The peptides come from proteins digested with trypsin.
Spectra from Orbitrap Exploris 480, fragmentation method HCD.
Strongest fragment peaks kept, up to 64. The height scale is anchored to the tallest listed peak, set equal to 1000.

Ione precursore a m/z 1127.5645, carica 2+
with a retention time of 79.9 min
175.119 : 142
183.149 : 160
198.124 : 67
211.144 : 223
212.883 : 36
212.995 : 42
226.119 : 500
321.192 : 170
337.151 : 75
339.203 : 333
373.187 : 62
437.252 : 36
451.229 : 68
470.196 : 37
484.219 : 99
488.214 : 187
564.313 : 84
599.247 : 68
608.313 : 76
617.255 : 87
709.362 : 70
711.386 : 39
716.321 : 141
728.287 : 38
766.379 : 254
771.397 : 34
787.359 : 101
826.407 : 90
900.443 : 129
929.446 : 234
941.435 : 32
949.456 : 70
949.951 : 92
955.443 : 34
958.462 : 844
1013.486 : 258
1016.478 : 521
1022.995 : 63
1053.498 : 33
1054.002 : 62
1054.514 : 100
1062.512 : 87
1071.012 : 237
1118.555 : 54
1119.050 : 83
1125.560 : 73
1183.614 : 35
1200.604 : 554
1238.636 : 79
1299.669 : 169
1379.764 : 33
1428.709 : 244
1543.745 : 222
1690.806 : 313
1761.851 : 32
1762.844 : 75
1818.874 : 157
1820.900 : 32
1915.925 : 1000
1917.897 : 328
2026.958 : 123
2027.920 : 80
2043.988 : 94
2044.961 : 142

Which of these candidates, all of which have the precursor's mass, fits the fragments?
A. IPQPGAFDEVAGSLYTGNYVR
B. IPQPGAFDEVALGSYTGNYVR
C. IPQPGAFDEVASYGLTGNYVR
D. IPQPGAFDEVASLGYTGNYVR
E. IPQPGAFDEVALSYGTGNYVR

Answer: E, IPQPGAFDEVALSYGTGNYVR. Matched b and y fragment ions: 23 for A, 25 for B, 23 for C, 24 for D and 27 for E.

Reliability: 99%
Matched peaks:
y1 175.119
y3 437.252
y5 608.313
y6 709.362
y7 766.379
y8 929.446
y9 1016.478
y11 1200.604
y12 1299.669
y13 1428.709
y14 1543.745
y15 1690.806
y16 1761.851
y17 1818.874
y18 1915.925
y18++ 958.462
y19 2043.988
y20++ 1071.012
b2 211.144
b3 339.203
b6 564.313
b7 711.386
b8 826.407
b9 955.443
b10 1054.514
b11 1125.560
b12 1238.636
y18-H2O++ 949.456
y18-NH3++ 949.951
y19-NH3 2026.958
y19-H2O++ 1013.486
y20-NH3++ 1062.512
b3-H2O 321.192
a2 183.149
precursor-H2O++ 1118.555
precursor-NH3++ 1119.050
int(PQ-CO) 198.124
int(PQ) 226.119
int(PGAF) 373.187
int(PQPGA) 451.229
int(PGAFD) 488.214
int(PGAFDE) 617.255